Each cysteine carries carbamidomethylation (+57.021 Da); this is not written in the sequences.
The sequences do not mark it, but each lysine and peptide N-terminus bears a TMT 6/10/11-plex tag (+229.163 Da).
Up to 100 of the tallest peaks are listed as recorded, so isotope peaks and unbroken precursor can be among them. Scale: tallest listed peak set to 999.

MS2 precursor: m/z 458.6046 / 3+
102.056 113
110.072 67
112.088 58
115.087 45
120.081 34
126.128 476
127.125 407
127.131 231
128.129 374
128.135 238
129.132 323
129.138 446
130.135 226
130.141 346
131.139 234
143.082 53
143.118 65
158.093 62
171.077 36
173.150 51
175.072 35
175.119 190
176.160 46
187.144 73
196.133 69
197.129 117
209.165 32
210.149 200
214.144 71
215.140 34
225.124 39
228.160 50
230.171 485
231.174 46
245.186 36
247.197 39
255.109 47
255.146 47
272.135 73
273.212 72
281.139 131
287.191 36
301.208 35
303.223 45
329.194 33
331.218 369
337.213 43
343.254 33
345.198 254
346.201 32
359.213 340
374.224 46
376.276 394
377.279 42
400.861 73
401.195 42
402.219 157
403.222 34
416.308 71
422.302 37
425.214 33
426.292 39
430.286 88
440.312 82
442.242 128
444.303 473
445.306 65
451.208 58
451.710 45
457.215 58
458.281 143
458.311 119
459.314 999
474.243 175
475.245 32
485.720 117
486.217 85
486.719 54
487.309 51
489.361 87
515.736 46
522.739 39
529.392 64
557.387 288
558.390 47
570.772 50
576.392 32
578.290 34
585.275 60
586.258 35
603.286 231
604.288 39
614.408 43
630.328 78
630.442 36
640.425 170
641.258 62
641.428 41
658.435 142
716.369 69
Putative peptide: TLLTIENANR (confident)
Mods: only the fixed ones | Formula: C56[13C]4H105N16[15N]O19 | Calculated mass: 1372.7877 Da | Explained intensity: 55% | Species: Mus musculus
Annotation: 102.056 imm E, 112.088 imm R-17, 126.128 reporter ion, 127.125 reporter ion, 127.131 reporter ion, 128.129 reporter ion, 128.135 reporter ion, 129.132 reporter ion, 129.138 reporter ion, 130.135 reporter ion, 130.141 reporter ion, 131.139 reporter ion, 158.093 y1-17, 175.119 y1, 230.171 whole tag, 231.174 whole tag M+1, 272.135 y2-17, 303.223 a1, 331.218 b1, 416.308 a2, 426.292 b2-18, 444.303 b2, 445.306 b2 M+1, 474.243 y4, 475.245 y4 M+1, 529.392 a3, 557.387 b3, 558.390 b3 M+1, 585.275 y5-18, 586.258 y5-17, 603.286 y5, 604.288 y5 M+1, 630.442 a4, 640.425 b4-18, 641.428 b4-18 M+1, 658.435 b4, 716.369 y6

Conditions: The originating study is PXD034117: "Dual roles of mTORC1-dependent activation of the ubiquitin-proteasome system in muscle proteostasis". Taxon: Mus musculus. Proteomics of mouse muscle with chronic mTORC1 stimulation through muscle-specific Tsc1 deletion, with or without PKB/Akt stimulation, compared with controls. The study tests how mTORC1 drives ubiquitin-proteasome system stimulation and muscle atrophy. Experimental condition: material: skeletal muscle. The protein sample was treated with trypsin for digestion. Instrument = Q Exactive HF.